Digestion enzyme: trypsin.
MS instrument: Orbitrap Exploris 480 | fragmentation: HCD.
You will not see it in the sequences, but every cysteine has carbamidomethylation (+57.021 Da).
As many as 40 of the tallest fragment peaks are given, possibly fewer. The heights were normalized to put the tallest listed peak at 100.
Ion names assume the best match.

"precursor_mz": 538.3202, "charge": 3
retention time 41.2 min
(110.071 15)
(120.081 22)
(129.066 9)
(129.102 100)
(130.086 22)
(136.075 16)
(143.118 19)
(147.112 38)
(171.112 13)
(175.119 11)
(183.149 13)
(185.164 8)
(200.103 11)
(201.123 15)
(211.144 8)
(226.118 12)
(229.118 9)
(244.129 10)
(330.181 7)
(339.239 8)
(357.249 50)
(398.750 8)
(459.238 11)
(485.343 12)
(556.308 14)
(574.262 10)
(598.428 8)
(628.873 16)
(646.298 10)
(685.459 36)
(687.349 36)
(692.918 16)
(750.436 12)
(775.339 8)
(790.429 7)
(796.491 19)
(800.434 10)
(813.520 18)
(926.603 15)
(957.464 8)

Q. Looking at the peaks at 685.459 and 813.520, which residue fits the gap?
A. Gap of 128.061 observed, consistent with residue mass 128.059 for glutamine (Q).

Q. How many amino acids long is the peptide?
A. Length: 15 residues.

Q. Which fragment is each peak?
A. 129.066: internal GA; 129.102: y1-H2O; 130.086: y1-NH3; 147.112: y1; 183.149: internal PI-CO; 200.103: internal GAA; 201.123: a2; 211.144: internal PI; 229.118: b2; 244.129: internal DK; 339.239: y3-H2O; 357.249: y3; 398.750: y7-NH3²⁺; 485.343: y4; 556.308: b6; 598.428: y5; 628.873: y12²⁺; 685.459: y6; 687.349: b7; 692.918: y13²⁺; 750.436: y14²⁺; 796.491: y7-NH3; 800.434: b8; 813.520: y7; 926.603: y8

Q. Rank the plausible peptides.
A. IDKGAAMLQSLKPIK, 99%

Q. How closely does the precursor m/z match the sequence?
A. The error is +0.4 ppm, given a calculated m/z of 538.3200.

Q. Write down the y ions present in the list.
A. y1, y3, y4, y5, y6, y7, y8, y12, y13 and y14.

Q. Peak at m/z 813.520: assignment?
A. The peak at m/z 813.520 is y7: the last 7 residues (QSLKPIK), charge 1+.